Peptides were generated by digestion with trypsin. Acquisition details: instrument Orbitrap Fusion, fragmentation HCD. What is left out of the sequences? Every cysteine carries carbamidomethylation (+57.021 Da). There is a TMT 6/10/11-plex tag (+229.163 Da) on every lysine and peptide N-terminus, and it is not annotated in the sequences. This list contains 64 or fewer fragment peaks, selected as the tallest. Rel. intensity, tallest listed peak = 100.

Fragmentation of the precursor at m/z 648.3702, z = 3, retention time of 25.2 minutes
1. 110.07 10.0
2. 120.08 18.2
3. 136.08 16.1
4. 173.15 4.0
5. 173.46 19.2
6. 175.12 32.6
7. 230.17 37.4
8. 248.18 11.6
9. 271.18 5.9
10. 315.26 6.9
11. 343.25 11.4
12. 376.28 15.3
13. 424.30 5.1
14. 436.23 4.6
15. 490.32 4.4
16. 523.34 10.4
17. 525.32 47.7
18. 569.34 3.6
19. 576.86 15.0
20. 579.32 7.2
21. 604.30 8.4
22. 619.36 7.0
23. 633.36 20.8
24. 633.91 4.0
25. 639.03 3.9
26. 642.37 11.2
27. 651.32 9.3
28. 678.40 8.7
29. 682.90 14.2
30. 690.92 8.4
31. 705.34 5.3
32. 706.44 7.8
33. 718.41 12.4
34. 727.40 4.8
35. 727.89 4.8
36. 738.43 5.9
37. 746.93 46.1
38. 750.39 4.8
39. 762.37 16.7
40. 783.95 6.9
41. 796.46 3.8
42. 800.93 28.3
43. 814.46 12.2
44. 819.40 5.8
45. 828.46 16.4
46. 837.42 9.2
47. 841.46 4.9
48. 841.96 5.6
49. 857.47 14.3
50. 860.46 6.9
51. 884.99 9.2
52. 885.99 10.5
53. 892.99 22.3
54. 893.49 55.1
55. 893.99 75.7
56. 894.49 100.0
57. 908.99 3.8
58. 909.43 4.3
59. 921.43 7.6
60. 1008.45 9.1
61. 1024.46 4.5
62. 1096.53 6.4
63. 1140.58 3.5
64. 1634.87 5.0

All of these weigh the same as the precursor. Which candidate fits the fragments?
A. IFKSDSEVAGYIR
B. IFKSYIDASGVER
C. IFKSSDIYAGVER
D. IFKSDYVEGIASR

Select A (IFKSDSEVAGYIR). Matched ions (b and y): 16 for A, 8 for B, 8 for C and 9 for D.

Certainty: very strong, 99%
Fragment matches:
y1	175.12
y5	579.32
y6	678.40
y10	1096.53
y11++	727.40
y12++	800.93
b1	343.25
b2	490.32
b3++	424.30
b5++	525.32
b7++	633.36
b8++	682.90
b9++	718.41
b10++	746.93
b11++	828.46
b12++	884.99
y2-NH3	271.18
a1	315.26
p-H2O+++	642.37
F immonium	120.08
Y immonium	136.08
tag ion	230.17